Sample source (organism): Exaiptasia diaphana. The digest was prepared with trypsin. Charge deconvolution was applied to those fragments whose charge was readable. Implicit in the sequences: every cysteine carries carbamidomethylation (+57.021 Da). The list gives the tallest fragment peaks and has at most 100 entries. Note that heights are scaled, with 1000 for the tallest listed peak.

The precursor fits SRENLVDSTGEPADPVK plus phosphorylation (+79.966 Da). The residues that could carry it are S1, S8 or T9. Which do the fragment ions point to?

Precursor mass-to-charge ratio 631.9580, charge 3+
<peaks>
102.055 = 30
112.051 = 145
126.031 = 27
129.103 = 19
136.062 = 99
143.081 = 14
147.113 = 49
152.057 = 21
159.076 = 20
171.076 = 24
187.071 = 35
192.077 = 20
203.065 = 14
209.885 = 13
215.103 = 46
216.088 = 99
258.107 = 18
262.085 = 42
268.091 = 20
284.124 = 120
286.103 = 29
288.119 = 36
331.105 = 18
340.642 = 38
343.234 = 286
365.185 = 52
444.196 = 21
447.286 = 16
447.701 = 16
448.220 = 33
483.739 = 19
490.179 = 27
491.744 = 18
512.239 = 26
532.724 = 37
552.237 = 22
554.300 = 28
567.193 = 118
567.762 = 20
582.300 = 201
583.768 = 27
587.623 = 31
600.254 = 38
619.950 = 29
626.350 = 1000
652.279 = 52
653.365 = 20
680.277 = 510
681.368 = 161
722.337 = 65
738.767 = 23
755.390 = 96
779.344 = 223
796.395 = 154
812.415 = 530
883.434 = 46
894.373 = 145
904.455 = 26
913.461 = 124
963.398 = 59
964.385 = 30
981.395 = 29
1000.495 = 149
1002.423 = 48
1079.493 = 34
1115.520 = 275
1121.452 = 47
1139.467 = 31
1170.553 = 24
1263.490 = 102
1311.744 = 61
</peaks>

Site = S1; peptide = S(ph)RENLVDSTGEPADPVK. ion(s): b5 at 680.277, b6 at 779.344 and y11 at 1115.520 | fits: S1 | does not fit: S8. Take b5 at 680.277, b6 at 779.344 and y11 at 1115.520: this evidence fits S1 and not T9.

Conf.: high
Explained peaks: 102.055 [E immonium]; 129.103 [y1-H2O]; 147.113 [y1]; 159.076 [internal TG]; 187.071 [internal GE]; 203.065 [internal DS]; 215.103 [internal VD]; 284.124 [internal GEP]; 288.119 [internal TGE]; 340.642 [b5++]; 343.234 [y3]; 491.744 [y10-H2O++]; 532.724 [b9-H2O++]; 567.193 [b4]; 582.300 [b5-H3PO4]; 626.350 [y6]; 652.279 [a5]; 680.277 [b5]; 681.368 [b6-H3PO4]; 755.390 [y7]; 779.344 [b6]; 796.395 [b7-H3PO4]; 812.415 [y8]; 883.434 [b8-H3PO4]; 894.373 [b7]; 913.461 [y9]; 963.398 [b8-H2O]; 964.385 [b8-NH3]; 981.395 [b8]; 1000.495 [y10]; 1115.520 [y11]; 1121.452 [b10-H2O]; 1139.467 [b10]